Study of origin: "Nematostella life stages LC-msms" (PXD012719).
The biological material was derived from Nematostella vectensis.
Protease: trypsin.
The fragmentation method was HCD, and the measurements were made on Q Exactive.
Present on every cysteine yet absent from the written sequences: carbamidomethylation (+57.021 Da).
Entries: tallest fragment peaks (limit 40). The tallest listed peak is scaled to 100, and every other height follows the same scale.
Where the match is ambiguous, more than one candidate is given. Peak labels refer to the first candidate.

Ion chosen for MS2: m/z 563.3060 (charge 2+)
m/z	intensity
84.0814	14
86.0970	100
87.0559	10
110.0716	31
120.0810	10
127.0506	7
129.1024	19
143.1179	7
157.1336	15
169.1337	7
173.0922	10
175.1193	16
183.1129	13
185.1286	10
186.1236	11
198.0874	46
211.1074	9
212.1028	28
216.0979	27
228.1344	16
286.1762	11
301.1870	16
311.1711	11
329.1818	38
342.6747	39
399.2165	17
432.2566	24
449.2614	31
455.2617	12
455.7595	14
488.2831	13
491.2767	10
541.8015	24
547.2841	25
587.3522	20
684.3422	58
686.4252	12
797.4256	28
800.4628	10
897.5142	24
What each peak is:
301.1870 y3
455.2617 y5
228.1344 y5++
185.1286 b2
129.1024 y1-H2O
157.1336 a2
212.1028 int. PGG
84.0814 imm. K-NH3
86.0970 imm. L/I
87.0559 imm. N
Possible peptides:
#1 ALNVCIPGGPK	0.90
Formula: C49H84N14O14S
Calculated monoisotopic mass: 1124.6012 Da
Precursor mass error: -3.3 ppm
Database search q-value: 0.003
Source protein: MPN domain-containing protein (NEMVEDRAFT_v1g185061, A7S335)
Species: Nematostella vectensis
Residues whose order the peaks leave open: A1-L2, N3-I6, P7-G8, G9-K11